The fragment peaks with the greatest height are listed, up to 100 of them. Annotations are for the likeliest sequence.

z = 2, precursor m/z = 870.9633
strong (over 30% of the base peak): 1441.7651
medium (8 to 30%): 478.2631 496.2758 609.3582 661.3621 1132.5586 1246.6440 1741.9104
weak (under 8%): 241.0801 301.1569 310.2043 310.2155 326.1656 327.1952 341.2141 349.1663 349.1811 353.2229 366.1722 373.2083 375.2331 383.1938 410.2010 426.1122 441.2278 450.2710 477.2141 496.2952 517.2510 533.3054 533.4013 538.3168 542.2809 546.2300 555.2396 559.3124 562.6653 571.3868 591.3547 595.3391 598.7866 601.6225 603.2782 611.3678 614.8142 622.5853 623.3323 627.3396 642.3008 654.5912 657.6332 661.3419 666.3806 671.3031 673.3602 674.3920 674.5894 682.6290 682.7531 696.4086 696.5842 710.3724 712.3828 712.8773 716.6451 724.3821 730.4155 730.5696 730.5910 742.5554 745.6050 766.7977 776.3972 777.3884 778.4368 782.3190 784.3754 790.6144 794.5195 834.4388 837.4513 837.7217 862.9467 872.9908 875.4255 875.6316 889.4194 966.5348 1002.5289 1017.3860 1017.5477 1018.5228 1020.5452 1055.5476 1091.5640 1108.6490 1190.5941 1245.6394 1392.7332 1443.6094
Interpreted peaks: 349.18 is y3 +SSR | 533.31 is y5 +AI | 661.36 is y7 +GA | 776.40 is y8 +D | 1017.55 is y10 +QL | 1132.56 is y11 +D | 1245.64 is y12 +L | 623.33 is y12 2+ | 1441.77 is y14 +PV | 496.28 is b5 | 609.36 is b6 +L | 724.38 is b7 +D | 1392.73 is b14 | 614.81 is y12-NH3 2+ | 712.38 is y14-H2O 2+ | 712.88 is y14-NH3 2+ | 478.26 is b5-H2O | 591.35 is b6-H2O | 834.44 is b8-H2O | 1190.59 is b12-H2O | 666.38 is internal PVLDQL
First choice: EGLPVLDQLDGAAISSR
P(correct): 99%
Modified residues: none
Formula: C74H125N21O27
Theoretical neutral mass: 1739.9054 Da
Precursor error: +3.8 ppm
Intensity explained: 47%
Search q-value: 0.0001
Precursor neutral mass: 1739.912 Da

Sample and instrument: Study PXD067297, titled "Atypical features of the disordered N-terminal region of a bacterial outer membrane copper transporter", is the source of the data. The sample derives from Caulobacter vibrioides NA1000. Sample conditions: strain: NA1000; medium: PYE. Protease for the digest: trypsin. Tandem mass spectra were obtained on timsTOF Pro.